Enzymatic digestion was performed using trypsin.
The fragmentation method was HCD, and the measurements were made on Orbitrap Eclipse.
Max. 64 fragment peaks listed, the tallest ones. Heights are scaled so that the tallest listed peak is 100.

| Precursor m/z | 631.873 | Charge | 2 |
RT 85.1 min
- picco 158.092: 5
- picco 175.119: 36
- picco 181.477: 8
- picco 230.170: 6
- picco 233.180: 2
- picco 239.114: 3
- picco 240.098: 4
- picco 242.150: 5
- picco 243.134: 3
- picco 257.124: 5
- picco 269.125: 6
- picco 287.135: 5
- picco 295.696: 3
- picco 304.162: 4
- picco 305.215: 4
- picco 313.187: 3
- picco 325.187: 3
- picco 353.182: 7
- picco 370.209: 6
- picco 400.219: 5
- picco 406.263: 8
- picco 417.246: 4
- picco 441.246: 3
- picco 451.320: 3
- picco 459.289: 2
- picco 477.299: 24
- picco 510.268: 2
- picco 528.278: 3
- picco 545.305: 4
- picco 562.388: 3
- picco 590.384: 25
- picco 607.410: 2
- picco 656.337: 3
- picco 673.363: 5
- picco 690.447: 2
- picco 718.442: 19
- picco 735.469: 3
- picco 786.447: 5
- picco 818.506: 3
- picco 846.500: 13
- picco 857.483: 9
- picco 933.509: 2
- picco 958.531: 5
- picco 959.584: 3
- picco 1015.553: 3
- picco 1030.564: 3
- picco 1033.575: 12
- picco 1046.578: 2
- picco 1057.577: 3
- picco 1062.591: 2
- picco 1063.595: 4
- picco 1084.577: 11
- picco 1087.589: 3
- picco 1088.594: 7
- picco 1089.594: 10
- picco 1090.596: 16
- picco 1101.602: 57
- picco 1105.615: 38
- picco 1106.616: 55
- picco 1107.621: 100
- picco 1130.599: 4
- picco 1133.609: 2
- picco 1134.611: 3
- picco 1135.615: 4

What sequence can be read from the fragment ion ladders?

For the precursor at m/z 631.873 in charge state 2+, the neutral mass is 1261.731 Da.

y fragments, read from the C-terminus, starting with one water and one proton (19.018):
y1 175.119: +156.101 = R
y2 304.162: +129.043 = E
y3 417.246: +113.084 = L/I
y4 545.305: +128.059 = Q
y5 673.363: +128.058 = Q
y6 786.447: +113.084 = L/I
y7 857.483: +71.036 = A
From the last y ion up to MH+: 405.26 = T with the terminal +304.21

Take a proton (1.007) as the start and read the b series from the N-terminus:
b1 406.263: +405.256 = T with the terminal +304.21
b2 477.299: +71.036 = A
b3 590.384: +113.085 = L/I
b4 718.442: +128.058 = Q
b5 846.500: +128.058 = Q
b6 959.584: +113.084 = L/I
Remaining mass between the last b ion and MH+ - H2O: 285.14 = possibly E + R, or V + W

Record: peptide [TMTpro]-TALQQLER, matched; mass 1261.731 Da, calculated. Note that the steps do not separate L from I.

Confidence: 0.99
Ions assigned:
  158.09 y1-NH3
  175.12 y1
  287.14 y2-NH3
  304.16 y2
  305.22 tag ion
  313.19 internal ALQ
  370.21 internal LQQ
  400.22 y3-NH3
  406.26 b1
  417.25 y3
  441.25 internal ALQQ
  459.29 b2-H2O
  477.30 b2
  528.28 y4-NH3
  545.31 y4
  562.39 a3
  590.38 b3
  656.34 y5-NH3
  673.36 y5
  690.45 a4
  718.44 b4
  786.45 y6
  818.51 a5
  846.50 b5
  857.48 y7
  959.58 b6